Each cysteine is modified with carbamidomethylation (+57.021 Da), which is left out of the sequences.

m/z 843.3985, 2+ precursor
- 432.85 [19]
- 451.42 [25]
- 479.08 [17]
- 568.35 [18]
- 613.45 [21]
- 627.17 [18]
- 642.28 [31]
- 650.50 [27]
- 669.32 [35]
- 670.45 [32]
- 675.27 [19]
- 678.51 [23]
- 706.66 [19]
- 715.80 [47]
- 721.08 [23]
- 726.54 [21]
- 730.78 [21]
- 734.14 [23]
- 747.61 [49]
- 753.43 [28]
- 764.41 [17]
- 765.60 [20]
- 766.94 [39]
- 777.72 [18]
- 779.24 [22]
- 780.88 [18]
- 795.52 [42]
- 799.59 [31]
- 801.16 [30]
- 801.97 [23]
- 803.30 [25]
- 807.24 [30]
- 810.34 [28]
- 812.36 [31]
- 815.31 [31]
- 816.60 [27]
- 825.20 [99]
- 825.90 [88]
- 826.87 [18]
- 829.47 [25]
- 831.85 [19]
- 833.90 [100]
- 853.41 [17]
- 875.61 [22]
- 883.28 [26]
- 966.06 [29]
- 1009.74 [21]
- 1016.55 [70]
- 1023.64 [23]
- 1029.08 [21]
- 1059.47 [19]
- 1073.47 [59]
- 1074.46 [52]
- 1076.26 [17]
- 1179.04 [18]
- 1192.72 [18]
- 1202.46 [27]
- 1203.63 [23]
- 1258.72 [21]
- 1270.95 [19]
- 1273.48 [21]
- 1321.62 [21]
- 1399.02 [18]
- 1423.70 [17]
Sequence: LLGEAEGPYESAM(ox)FR
How sure: high, 98%
Lower-ranked matches: n/a
Monoisotopic mass: 1684.7767 Da; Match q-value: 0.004; Stretches of unproven order: L1-E4, P8-E10, S11-R15
Interpreted peaks:
mz,ion
613.45,b6
627.17,y5
833.90,precursor-18^2
1016.55,y8
1059.47,b10
1073.47,y9
1202.46,y10
1203.63,y10 13C
1273.48,y11

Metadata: The analysed material came from Ceratopteris richardii. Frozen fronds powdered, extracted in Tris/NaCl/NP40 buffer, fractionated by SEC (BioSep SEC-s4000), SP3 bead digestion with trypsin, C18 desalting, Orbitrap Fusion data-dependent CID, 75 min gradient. Conditions of this sample: run type: fraction series; material: frond extract; extract: native extract, size exclusion chromatography. Enzyme used for proteolysis: trypsin. Data were collected on Orbitrap Fusion. Expect fragment mass errors of up to 0.5 m/z.